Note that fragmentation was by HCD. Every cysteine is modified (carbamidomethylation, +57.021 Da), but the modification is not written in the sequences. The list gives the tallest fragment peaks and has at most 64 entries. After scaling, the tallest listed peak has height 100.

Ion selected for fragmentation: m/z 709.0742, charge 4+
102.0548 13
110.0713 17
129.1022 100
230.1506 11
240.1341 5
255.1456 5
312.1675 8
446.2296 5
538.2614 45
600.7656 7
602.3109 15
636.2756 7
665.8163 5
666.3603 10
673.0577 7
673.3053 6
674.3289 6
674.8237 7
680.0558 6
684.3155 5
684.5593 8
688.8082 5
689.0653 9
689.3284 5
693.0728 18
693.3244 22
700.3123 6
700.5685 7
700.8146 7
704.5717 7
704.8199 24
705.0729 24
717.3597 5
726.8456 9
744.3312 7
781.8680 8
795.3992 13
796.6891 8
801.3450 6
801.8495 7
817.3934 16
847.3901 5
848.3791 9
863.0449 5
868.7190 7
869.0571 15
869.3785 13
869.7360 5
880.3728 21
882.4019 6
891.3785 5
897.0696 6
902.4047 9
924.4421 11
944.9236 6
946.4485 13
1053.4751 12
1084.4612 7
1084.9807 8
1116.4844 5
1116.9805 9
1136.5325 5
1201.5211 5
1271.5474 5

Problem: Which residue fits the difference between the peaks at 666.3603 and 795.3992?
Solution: Between the peaks lies a gap of 129.0389, matching glutamate (E), for which the residue mass is 129.0426.

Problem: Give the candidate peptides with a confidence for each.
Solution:
#1 KTSEGVTNEKGTDSQAM(+15.99)EEEKPEGHV, very high

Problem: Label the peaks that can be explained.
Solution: y5 (538.2614); prec-NH3^4+ (704.8199); prec-NH3^4+ iso1 (705.0729); prec-CH4SO^4+ iso1 (693.3244); y16^2+ (880.3728); prec-CH4SO^4+ (693.0728); imm H (110.0713); b8 (817.3934); b6 (602.3109); y24^3+ iso1 (869.0571); y7 (795.3992); imm E (102.0548); b9 (946.4485); y9 (1053.4751); b2 (230.1506); y8 (924.4421); y6 (666.3603); y25^3+ (902.4047); y16-CH4SO^2+ (848.3791); y20^2+ iso1 (1116.9805); b15^2+ (781.8680); y22^3+ (796.6891); y3 (312.1675); y10^2+ (600.7656); y24^3+ (868.7190); prec-H2O^4+ (704.5717); y12^2+ iso1 (700.8146); y11^2+ (636.2756); y14^2+ iso1 (801.8495); b20^2+ (1084.4612); b17-NH3^2+ (882.4019); y12^2+ (700.3123); b13^2+ (674.3289); y14^2+ (801.3450); y2 (255.1456); y20^2+ (1116.4844); b13-NH3^2+ (665.8163); b4 (446.2296); y11 (1271.5474)

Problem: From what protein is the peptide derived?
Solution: Peptidyl-prolyl cis-trans isomerase FKBP5 (FKBP5, Q13451), residues 432 to 457.

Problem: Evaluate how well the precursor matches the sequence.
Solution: Theoretical m/z = 709.0753, thus error = -1.5 ppm.

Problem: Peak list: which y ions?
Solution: y2, y3, y5, y6, y7, y8, y9, y10, y11, y12, y14, y16, y20, y22, y24 and y25.